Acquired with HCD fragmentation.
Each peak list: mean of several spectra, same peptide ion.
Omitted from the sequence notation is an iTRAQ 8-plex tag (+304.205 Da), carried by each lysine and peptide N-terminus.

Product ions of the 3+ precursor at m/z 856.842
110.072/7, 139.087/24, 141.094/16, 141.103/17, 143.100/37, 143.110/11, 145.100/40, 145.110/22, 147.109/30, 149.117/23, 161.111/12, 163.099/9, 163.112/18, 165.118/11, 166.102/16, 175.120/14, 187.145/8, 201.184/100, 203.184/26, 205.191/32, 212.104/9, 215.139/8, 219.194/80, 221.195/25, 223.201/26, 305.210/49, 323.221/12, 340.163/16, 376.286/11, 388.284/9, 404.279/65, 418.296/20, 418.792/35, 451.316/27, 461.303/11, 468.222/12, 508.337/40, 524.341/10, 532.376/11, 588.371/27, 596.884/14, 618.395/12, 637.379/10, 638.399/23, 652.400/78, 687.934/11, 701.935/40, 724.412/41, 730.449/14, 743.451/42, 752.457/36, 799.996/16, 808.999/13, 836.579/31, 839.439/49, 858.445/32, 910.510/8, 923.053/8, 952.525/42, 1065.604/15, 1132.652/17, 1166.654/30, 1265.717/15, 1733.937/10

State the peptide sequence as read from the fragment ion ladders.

The 3+ precursor at m/z 856.842 corresponds to a neutral mass of 2567.504 Da.

y series | from C-terminus | start H2O + H+ (19.018):
y1 451.316: +432.298 = K(+304.21)
y2 508.337: +57.021 = G
y3 637.379: +129.042 = E
y4 724.412: +87.033 = S
y5 839.439: +115.027 = D
y6 952.525: +113.086 = L/I
y7 1065.604: +113.079 = L/I
y8 1166.654: +101.050 = T
y9 1265.717: +99.063 = V
From the end of the y ladder to the whole peptide (MH+): 1302.79 = residues left unassigned

b series (read from the N-terminus; start 1.007, a proton):
b1 404.279: +403.272 = V with the terminal +304.21
b2 836.579: +432.300 = K(+304.21)

Joining the ladders at b 836.579 and y 1265.717: 467.22 = residues left unassigned

That gives VK<467.22>VTLLDSEGK; these steps do not settle the rest. I and L are not distinguished.

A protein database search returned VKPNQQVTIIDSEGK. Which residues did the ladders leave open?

467.22 Da is PNQQ, whose residues add up to 467.213.
Peptide mass: 2567.505 Da (calculated).

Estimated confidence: almost certain
Ion assignments:
ion	m/z
b6++	652.400
b1	404.279
intact tag	305.210
y5	839.439
b8-H2O++	743.451
y6	952.525
y4	724.412
y2	508.337
b7++	701.935
b8++	752.457
b2++	418.792
b2	836.579
y8	1166.654
b5++	588.371
y1	451.316
b9-H2O++	799.996
int PNQ	340.163
y7	1065.604
y9	1265.717
b9++	808.999
int PNQQ	468.222
a1	376.286
y3	637.379
b4++	524.341
int PN	212.104
b11++	923.053
int TI	215.139
int TI-CO	187.145